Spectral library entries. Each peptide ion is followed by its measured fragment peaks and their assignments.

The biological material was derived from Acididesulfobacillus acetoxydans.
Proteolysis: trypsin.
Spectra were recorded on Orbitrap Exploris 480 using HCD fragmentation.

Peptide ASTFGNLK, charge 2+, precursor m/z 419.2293
112.088  114
113.072  215
115.087  61
120.081  86 (F immonium)
129.103  311 (y1-H2O)
131.082  406 (a2)
147.113  86 (y1)
158.093  58
159.077  236 (b2)
175.120  442
186.125  195
189.088  72
199.109  74
199.182  63
201.125  60
217.083  57
221.130  105
227.104  75
229.127  61
242.115  65 (b3-H2O)
246.157  192
251.168  63
281.199  75
289.669  71 (y5++)
299.207  54
307.709  72
319.141  58
341.681  101
342.131  71
350.687  248
359.242  303
364.252  695
365.699  251
399.234  54
400.257  57
413.243  327
413.581  188
431.263  408 (y4)
439.268  80
456.270  88
457.279  109
474.269  605
484.302  475
501.328  244
509.237  80
511.226  134
514.302  80
528.255  1000
532.306  56
540.317  124
541.313  125
549.826  289
558.326  273
578.333  515 (y5)
585.302  229
597.388  119
598.357  143
603.312  361
622.323  99
641.340  389
679.383  324 (y6)
700.366  425
766.409  124 (y7)
801.413  119
How sure: secure

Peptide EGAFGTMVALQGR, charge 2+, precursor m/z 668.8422
101.072  75 (Q immonium)
102.056  128 (a1)
110.072  118
120.081  437 (F immonium)
129.103  787
136.076  214
147.114  85
155.083  121
175.120  178 (y1)
183.150  68
187.073  73 (b2)
197.130  66
254.149  71
256.166  195
258.112  135 (b3)
260.145  239
262.140  79
304.130  172
322.142  153
341.202  65
343.202  72
359.215  305
361.213  154
368.194  64
378.200  203
422.248  64
428.240  66
467.261  81
488.271  67
488.770  116
489.273  142
531.264  233
544.325  186 (y5)
643.395  177 (y6)
644.354  204
658.335  143
659.344  151
659.854  127
663.337  91
672.349  91
707.852  66
755.391  678
757.434  199
774.438  174 (y7)
819.750  67
821.399  181
852.947  125
855.480  138
870.520  303
875.481  101 (y8)
879.480  67
880.490  72
902.461  298
932.503  360 (y9)
959.506  68
975.533  416
976.534  786
977.536  1000
977.778  79
978.527  221
1075.598  117
1076.594  233
1079.568  116 (y10)
1083.639  158
How sure: secure

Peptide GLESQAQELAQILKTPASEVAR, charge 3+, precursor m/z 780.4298
101.072  105 (Q immonium)
102.056  189 (E immonium)
129.103  160
143.119  984 (a2)
155.082  236
169.134  141
171.114  657 (b2)
199.073  78
200.104  84 (internal QA)
216.099  112 (internal SQ)
217.138  157
226.120  133
254.151  189
300.157  194 (b3)
309.121  64
325.189  114
327.131  124
387.189  106 (b4)
396.228  92
398.168  65
442.234  69 (internal AQEL)
495.298  66
586.291  61 (b6)
592.856  68 (y11++)
615.645  356
632.330  94
648.374  61 (y12-NH3++)
656.887  89 (y12++)
692.405  185 (y13++)
700.028  214
729.393  666 (y7)
748.950  239 (y14++)
760.874  138
769.381  101
774.763  63
810.410  131
813.469  365 (y15++)
830.441  490 (y8)
868.500  91 (y16-H2O++)
868.991  234 (y16-NH3++)
877.502  468 (y16++)
904.510  85 (y17-NH3++)
913.020  1000 (y17++)
916.455  69
922.965  853
958.538  307 (y9)
968.539  185 (y18-NH3++)
977.046  249 (y18++)
1012.052  115 (y19-NH3++)
1020.566  656 (y19++)
1022.041  84
1049.537  227
1071.624  369 (y10)
1076.083  86 (y20-H2O++)
1076.575  130 (y20-NH3++)
1085.092  284 (y20++)
1088.533  62
1184.709  147 (y11)
1203.561  78
1312.764  145 (y12)
1350.636  217
1383.804  113 (y13)
1449.709  93
1520.728  99
How sure: secure